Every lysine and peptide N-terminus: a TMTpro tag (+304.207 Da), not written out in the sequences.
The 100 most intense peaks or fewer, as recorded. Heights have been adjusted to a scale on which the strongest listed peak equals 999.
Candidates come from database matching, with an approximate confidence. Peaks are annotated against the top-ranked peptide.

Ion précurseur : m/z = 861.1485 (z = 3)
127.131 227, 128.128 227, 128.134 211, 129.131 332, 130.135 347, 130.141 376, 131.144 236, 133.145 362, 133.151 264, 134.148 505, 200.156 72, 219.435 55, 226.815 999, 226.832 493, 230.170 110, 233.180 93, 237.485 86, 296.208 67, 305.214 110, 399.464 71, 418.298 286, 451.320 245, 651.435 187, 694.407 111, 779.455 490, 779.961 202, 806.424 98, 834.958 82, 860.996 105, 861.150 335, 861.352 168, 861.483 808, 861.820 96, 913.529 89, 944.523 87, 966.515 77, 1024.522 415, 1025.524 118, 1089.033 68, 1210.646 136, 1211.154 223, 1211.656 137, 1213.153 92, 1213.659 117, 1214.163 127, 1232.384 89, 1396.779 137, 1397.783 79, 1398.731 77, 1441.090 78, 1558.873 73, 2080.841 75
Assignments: 451.320 y1 +K; 651.435 y3 +SI; 913.529 y5 +FD; 779.455 y8^2 +PKD; 944.523 y11^2 +TND; 418.298 b1 +L; 694.407 b3 +FE; 1024.522 b6 +TND; 834.958 b9^2 +PKD; 861.150 p^3; 305.214 intact tag; 127.131 reporter ion; 128.128 reporter ion; 128.134 reporter ion; 129.131 reporter ion; 130.135 reporter ion; 130.141 reporter ion; 131.144 reporter ion; 133.145 reporter ion; 133.151 reporter ion; 134.148 reporter ion; 779.961 y8^2+i; 861.483 p^3+i; 861.820 p^3+2i; 1025.524 b6+i
Rank 1: LFETNDPKDFDSIK [0.90]
PTMs: only the fixed ones | Explained intensity: 63% | Bonds covered: 6 of 13 | Protein match: Na/Pi-cotransporter family protein (Bd2221, Q6ML05) | Species: Bdellovibrio bacteriovorus | Neutral mass: 2580.424 Da

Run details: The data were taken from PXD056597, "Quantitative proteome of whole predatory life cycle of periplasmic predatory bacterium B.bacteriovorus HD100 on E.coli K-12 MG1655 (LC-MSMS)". The sample analysed here came from Bdellovibrio bacteriovorus HD100. The sample was digested using trypsin. Instrument used: Orbitrap Fusion Lumos.